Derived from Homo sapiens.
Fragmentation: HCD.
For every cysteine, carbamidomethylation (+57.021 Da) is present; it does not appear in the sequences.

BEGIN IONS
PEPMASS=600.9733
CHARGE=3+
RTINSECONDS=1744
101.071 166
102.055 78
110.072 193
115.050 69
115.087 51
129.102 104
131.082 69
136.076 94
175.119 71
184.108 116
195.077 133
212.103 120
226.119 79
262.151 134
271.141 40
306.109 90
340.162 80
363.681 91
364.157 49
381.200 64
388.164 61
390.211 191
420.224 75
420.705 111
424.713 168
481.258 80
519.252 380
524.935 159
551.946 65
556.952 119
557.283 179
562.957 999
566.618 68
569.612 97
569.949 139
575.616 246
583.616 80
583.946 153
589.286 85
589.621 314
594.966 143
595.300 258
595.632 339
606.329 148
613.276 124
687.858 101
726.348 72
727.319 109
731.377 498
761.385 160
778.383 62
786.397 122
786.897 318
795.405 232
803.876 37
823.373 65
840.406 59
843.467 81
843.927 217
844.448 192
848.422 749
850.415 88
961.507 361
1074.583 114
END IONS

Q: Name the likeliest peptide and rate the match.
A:
- NPQSYHLLSKEQSRN | very strong

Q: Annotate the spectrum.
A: imm Q (101.071); imm E (102.055); imm H (110.072); y(1)-H2O (115.050); imm Y (136.076); a(2) (184.108); b(2)-NH3 (195.077); b(2) (212.103); internal PQ (226.119); b(3) (340.162); b(6) 2+ (364.157); y(6) 2+ (381.200); internal SYH (388.164); b(7) 2+ (420.705); y(7) 2+ (424.713); y(8) 2+ (481.258); y(14) 3+ (562.957); precursor-H2O 3+ (594.966); precursor-NH3 3+ (595.300); precursor-NH3 3+ isotope (595.632); y(10) 2+ (606.329); internal PQSYH (613.276); y(11) 2+ (687.858); b(6) (727.319); y(12) 2+ (731.377); y(6) (761.385); y(13)-H2O 2+ (786.397); y(13)-NH3 2+ (786.897); y(13) 2+ (795.405); b(7)-NH3 (823.373); b(7) (840.406); y(14) 2+ (843.927); y(7) (848.422); y(8) (961.507); y(9) (1074.583)